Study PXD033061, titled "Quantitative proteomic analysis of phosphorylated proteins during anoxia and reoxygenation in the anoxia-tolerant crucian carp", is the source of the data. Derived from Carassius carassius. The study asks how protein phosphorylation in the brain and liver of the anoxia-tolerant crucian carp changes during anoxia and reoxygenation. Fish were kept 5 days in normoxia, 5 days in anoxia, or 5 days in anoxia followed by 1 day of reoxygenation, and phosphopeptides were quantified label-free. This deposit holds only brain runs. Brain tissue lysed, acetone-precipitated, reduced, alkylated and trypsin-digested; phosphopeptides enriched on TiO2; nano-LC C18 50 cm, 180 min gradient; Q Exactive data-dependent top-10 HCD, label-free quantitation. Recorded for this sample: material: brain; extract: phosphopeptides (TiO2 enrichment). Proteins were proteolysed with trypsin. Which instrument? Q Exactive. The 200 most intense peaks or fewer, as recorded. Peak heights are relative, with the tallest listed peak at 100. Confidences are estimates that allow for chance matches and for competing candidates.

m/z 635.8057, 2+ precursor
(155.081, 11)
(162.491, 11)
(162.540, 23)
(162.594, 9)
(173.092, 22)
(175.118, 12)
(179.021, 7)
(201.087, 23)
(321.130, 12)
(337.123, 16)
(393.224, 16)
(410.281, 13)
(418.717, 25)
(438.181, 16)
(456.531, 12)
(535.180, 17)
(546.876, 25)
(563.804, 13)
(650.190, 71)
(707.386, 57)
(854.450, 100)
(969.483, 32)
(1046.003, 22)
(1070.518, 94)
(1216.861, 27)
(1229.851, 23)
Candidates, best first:
#1 AETDFSNLFAR 0.99
Molecular formula: C56H83N15O19
Precursor error: -1.7 ppm
Share of listed intensity explained: 54%
Order not fixed by the main ion series: A1-E2, S6-L8, F9-A10
Peak annotations: 854.450 -> y7, 1070.518 -> y9, 707.386 -> y6, 969.483 -> y8, 418.717 -> y7-H2O++, 201.087 -> b2, 173.092 -> a2, 393.224 -> y3, 175.118 -> y1